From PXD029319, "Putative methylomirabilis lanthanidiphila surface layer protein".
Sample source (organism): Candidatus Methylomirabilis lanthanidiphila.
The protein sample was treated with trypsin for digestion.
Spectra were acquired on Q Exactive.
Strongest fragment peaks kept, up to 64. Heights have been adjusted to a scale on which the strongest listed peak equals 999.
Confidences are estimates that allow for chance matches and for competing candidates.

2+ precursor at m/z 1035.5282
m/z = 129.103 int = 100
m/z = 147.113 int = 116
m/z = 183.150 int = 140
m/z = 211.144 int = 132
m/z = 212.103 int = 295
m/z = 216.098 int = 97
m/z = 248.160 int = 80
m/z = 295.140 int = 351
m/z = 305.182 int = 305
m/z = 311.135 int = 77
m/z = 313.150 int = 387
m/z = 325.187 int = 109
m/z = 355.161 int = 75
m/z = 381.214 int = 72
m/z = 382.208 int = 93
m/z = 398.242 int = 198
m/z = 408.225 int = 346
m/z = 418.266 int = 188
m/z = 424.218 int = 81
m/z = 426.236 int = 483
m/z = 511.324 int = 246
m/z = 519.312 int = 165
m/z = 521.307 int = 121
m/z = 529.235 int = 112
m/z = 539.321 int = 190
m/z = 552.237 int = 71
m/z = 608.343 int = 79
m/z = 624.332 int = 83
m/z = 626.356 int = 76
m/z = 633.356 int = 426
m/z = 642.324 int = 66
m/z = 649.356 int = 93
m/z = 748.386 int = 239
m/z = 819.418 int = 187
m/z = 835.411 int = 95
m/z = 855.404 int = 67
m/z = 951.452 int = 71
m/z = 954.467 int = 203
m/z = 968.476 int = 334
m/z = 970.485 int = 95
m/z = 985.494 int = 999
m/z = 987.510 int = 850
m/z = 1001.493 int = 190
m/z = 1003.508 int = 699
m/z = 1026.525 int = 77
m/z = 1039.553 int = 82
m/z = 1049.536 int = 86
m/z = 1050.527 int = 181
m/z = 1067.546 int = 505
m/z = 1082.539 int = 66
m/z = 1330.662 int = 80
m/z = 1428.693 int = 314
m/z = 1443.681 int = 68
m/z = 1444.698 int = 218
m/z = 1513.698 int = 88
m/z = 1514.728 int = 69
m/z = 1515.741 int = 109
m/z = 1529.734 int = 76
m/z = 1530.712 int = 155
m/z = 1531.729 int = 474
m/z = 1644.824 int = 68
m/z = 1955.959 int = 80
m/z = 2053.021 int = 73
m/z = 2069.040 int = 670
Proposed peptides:
1) LPNTLSGGGGNVP(+15.99)AADNTLGTK (70%)
2) none of these (30%)
Neutral mass: 2069.042 Da
Fragment annotation:
m/z = 129.103 int = 100 annotation = y1-H2O
m/z = 147.113 int = 116 annotation = y1
m/z = 183.150 int = 140 annotation = a2
m/z = 211.144 int = 132 annotation = b2
m/z = 212.103 int = 295 annotation = int. PN
m/z = 216.098 int = 97 annotation = int. NT
m/z = 248.160 int = 80 annotation = y2
m/z = 295.140 int = 351 annotation = int. PNT-H2O
m/z = 305.182 int = 305 annotation = y3
m/z = 311.135 int = 77 annotation = unassigned
m/z = 313.150 int = 387 annotation = int. PNT
m/z = 325.187 int = 109 annotation = b3
m/z = 355.161 int = 75 annotation = unassigned
m/z = 381.214 int = 72 annotation = unassigned
m/z = 382.208 int = 93 annotation = unassigned
m/z = 398.242 int = 198 annotation = a4
m/z = 408.225 int = 346 annotation = b4-H2O
m/z = 418.266 int = 188 annotation = y4
m/z = 424.218 int = 81 annotation = unassigned
m/z = 426.236 int = 483 annotation = b4
m/z = 511.324 int = 246 annotation = a5
m/z = 519.312 int = 165 annotation = y5
m/z = 521.307 int = 121 annotation = b5-H2O
m/z = 529.235 int = 112 annotation = unassigned
m/z = 539.321 int = 190 annotation = b5
m/z = 552.237 int = 71 annotation = unassigned
m/z = 608.343 int = 79 annotation = b6-H2O
m/z = 624.332 int = 83 annotation = unassigned
m/z = 626.356 int = 76 annotation = b6
m/z = 633.356 int = 426 annotation = y6
m/z = 642.324 int = 66 annotation = unassigned
m/z = 649.356 int = 93 annotation = unassigned
m/z = 748.386 int = 239 annotation = y7
m/z = 819.418 int = 187 annotation = y8
m/z = 835.411 int = 95 annotation = unassigned
m/z = 855.404 int = 67 annotation = unassigned
m/z = 951.452 int = 71 annotation = b11-NH3
m/z = 954.467 int = 203 annotation = unassigned
m/z = 968.476 int = 334 annotation = b11
m/z = 970.485 int = 95 annotation = y21-NH3++
m/z = 985.494 int = 999 annotation = y10-H2O
m/z = 987.510 int = 850 annotation = unassigned
m/z = 1001.493 int = 190 annotation = unassigned
m/z = 1003.508 int = 699 annotation = y10
m/z = 1026.525 int = 77 annotation = prec-H2O++
m/z = 1039.553 int = 82 annotation = a12
m/z = 1049.536 int = 86 annotation = b12-H2O
m/z = 1050.527 int = 181 annotation = b12-NH3
m/z = 1067.546 int = 505 annotation = b12
m/z = 1082.539 int = 66 annotation = unassigned
m/z = 1330.662 int = 80 annotation = y14
m/z = 1428.693 int = 314 annotation = unassigned
m/z = 1443.681 int = 68 annotation = unassigned
m/z = 1444.698 int = 218 annotation = y16
m/z = 1513.698 int = 88 annotation = unassigned
m/z = 1514.728 int = 69 annotation = y17-NH3
m/z = 1515.741 int = 109 annotation = y17-NH3 13C
m/z = 1529.734 int = 76 annotation = unassigned
m/z = 1530.712 int = 155 annotation = unassigned
m/z = 1531.729 int = 474 annotation = y17
m/z = 1644.824 int = 68 annotation = y18
m/z = 1955.959 int = 80 annotation = unassigned
m/z = 2053.021 int = 73 annotation = unassigned
m/z = 2069.040 int = 670 annotation = unassigned